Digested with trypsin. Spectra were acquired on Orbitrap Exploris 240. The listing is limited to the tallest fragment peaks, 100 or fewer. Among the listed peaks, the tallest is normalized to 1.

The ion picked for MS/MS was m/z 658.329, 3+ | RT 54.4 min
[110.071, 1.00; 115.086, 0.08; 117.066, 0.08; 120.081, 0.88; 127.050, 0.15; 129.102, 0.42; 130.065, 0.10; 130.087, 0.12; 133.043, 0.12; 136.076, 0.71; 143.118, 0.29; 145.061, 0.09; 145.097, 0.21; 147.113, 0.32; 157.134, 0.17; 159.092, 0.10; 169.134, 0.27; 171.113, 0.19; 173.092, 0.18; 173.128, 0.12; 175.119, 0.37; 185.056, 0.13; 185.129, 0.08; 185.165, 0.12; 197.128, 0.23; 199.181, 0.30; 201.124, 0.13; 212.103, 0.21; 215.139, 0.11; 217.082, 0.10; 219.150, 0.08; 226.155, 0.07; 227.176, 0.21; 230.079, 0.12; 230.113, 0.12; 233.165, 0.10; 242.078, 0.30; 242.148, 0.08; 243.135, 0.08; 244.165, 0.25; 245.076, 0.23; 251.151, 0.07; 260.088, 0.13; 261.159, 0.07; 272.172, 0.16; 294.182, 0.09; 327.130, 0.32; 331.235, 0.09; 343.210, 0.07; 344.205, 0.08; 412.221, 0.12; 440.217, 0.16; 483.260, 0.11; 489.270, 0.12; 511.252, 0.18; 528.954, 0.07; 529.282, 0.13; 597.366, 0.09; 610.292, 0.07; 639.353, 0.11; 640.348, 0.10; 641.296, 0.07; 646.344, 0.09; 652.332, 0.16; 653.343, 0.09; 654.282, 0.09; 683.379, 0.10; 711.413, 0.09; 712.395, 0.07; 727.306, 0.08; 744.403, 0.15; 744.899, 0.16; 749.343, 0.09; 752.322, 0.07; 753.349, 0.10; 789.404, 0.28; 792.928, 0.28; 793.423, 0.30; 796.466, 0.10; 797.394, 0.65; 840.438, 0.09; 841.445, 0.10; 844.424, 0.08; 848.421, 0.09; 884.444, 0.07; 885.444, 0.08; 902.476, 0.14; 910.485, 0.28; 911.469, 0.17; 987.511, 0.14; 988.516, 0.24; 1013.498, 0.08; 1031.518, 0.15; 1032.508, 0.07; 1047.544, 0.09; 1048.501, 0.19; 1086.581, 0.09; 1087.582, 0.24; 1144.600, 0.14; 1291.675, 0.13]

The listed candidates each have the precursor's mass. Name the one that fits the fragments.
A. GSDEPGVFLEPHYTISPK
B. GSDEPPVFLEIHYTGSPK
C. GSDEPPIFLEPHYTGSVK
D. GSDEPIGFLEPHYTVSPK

GSDEPPVFLEIHYTGSPK (B).

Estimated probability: 99%
Identified fragments:
147.11	y1
244.17	y2
489.27	y5
652.33	y6
902.48	y8
1031.52	y9
1144.60	y10
1291.68	y11
646.34	y11(2+)
744.40	y13(2+)
792.93	y14(2+)
145.06	b2
260.09	b3
129.10	y1-18
130.09	y1-17
226.16	y2-18
885.44	y8-17
1013.50	y9-18
127.05	b2-18
242.08	b3-18
117.07	a2
294.18	internal PPV
683.38	internal PPVFLE
110.07	Imm-H
120.08	Imm-F
136.08	Imm-Y
744.90	y13(2+) iso1
793.42	y14(2+) iso1
Apparently also in the isolation window: LGISNDTHVVVYDGDHLGSFYAPR (4+), giving b2 171.11, y1 175.12, y2 272.17, y3 343.21, y5 653.34, y7 797.39, y8 910.49, y9 1047.54